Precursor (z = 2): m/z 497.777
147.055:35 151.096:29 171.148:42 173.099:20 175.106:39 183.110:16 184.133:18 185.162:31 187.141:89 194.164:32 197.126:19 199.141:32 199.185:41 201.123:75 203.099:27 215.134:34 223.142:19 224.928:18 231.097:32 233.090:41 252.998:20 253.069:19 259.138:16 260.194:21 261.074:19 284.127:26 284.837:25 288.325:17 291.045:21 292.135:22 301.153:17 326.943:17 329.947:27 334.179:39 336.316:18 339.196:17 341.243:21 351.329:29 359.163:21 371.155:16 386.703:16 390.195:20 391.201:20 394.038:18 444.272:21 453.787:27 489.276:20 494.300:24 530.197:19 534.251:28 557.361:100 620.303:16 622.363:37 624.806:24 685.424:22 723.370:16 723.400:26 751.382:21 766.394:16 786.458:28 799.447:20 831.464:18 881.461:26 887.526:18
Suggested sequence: LSAQTFSLK
Estimated probability: 0.90
Formula: C45H75N11O14 | Share of listed intensity explained: 12% | Bonds covered: 5 of 8
What each peak is:
147.055 35 ?
151.096 29 ?
171.148 42 ?
173.099 20 ?
175.106 39 ?
183.110 16 b2-H2O
184.133 18 ?
185.162 31 ?
187.141 89 ?
194.164 32 ?
197.126 19 ?
199.141 32 ?
199.185 41 ?
201.123 75 b2
203.099 27 ?
215.134 34 ?
223.142 19 ?
224.928 18 ?
231.097 32 ?
233.090 41 ?
252.998 20 ?
253.069 19 ?
259.138 16 ?
260.194 21 y2
261.074 19 ?
284.127 26 ?
284.837 25 ?
288.325 17 ?
291.045 21 ?
292.135 22 ?
301.153 17 ?
326.943 17 ?
329.947 27 ?
334.179 39 ?
336.316 18 ?
339.196 17 ?
341.243 21 ?
351.329 29 ?
359.163 21 ?
371.155 16 ?
386.703 16 ?
390.195 20 ?
391.201 20 ?
394.038 18 ?
444.272 21 ?
453.787 27 ?
489.276 20 p-NH3++
494.300 24 y4
530.197 19 ?
534.251 28 ?
557.361 100 ?
620.303 16 ?
622.363 37 ?
624.806 24 ?
685.424 22 ?
723.370 16 ?
723.400 26 y6
751.382 21 ?
766.394 16 ?
786.458 28 ?
799.447 20 ?
831.464 18 ?
881.461 26 y8
887.526 18 ?

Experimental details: The study asks how the cyanotoxin microcystin-LR affects chronic kidney disease progression through the gut–kidney axis, using gut microbiome and gut host proteome profiling. Animals were in four groups: control, microcystin-LR exposure, adenine-induced kidney disease, and adenine plus microcystin-LR, with repeat injections per animal. Recorded for this sample: treatment: no microcystin-LR. Proteins were proteolysed with trypsin.